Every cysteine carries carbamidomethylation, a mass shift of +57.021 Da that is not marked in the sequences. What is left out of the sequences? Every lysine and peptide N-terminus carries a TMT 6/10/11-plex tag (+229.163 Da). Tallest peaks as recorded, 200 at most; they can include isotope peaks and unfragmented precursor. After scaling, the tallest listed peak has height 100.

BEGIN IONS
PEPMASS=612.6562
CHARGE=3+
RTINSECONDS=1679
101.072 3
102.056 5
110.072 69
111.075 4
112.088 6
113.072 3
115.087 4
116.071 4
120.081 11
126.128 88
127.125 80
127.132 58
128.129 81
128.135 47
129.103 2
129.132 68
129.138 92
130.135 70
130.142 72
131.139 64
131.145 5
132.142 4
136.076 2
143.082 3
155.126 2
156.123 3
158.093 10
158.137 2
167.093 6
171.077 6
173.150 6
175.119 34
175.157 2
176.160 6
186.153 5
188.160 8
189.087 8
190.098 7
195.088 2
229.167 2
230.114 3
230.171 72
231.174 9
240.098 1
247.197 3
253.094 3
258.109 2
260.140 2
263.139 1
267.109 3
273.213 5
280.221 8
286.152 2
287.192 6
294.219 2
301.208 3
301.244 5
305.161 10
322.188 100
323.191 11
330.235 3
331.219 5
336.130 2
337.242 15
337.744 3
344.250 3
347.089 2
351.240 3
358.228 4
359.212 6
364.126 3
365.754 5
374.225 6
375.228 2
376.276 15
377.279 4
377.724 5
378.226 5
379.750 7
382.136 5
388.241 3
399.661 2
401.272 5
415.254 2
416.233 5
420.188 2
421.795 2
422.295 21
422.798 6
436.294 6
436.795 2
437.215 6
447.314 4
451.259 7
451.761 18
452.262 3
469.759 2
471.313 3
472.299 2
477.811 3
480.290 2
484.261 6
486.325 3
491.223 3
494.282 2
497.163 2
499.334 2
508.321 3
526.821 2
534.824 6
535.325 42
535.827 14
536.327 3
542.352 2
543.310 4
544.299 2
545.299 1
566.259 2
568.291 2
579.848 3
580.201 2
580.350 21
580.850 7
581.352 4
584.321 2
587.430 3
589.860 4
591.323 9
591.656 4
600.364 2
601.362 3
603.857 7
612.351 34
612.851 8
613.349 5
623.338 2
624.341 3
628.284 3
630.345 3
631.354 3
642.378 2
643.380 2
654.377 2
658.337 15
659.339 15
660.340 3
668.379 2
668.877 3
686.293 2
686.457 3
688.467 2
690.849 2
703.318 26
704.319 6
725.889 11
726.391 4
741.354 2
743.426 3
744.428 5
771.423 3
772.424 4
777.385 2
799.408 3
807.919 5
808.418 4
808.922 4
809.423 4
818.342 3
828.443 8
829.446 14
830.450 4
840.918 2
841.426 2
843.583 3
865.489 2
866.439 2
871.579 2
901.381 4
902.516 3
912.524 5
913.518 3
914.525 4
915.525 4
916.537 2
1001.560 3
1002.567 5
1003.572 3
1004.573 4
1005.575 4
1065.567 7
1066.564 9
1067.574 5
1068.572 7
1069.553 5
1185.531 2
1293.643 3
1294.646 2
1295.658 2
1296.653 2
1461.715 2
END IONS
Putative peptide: KNGLM(ox)DHEDFR
Confidence in the match: 99%
Monoisotopic mass: 1834.9402 Da
Precursor mass error: +3.6 ppm
Cleavages seen: 10 of 10
Protein match: Alpha-actinin-2 (Actn2, Q9JI91)
Position in protein: 769-779
Neutral mass: 1834.947 Da
Order not shown by the fragments: none
Ion assignments: 102.056 [E immonium]; 110.072 [H immonium]; 111.075 [H immonium isotope]; 112.088 [R-NH3 immonium]; 120.081 [F immonium]; 126.128 [reporter]; 127.125 [reporter]; 127.132 [reporter]; 128.129 [reporter]; 128.135 [reporter]; 129.132 [reporter]; 129.138 [reporter]; 130.135 [reporter]; 130.142 [reporter]; 131.139 [reporter]; 131.145 [reporter]; 132.142 [reporter isotope]; 158.093 [y1-NH3]; 175.119 [y1]; 230.171 [intact tag]; 231.174 [intact tag isotope]; 294.219 [b1++]; 305.161 [y2-NH3]; 322.188 [y2]; 323.191 [y2 isotope]; 351.240 [b2++]; 364.126 [DHE-H2O internal]; 379.750 [b3++]; 382.136 [DHE internal]; 420.188 [y3-NH3]; 436.294 [b4++]; 436.795 [b4++ isotope]; 437.215 [y3]; 497.163 [DHED internal]; 566.259 [y4]; 587.430 [b1]; 591.323 [prec-CH4SO+++]; 591.656 [prec-CH4SO+++ isotope]; 686.293 [y5-NH3]; 703.318 [y5]; 704.319 [y5 isotope]; 818.342 [y6]; 843.583 [a4]; 871.579 [b4]; 901.381 [y7-CH4SO]; 1185.531 [y10-CH4SO]

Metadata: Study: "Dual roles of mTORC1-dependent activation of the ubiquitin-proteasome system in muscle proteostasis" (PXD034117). This one is from Mus musculus. Sample details: material: skeletal muscle. The digest was prepared with trypsin. Analysis was carried out on Q Exactive HF.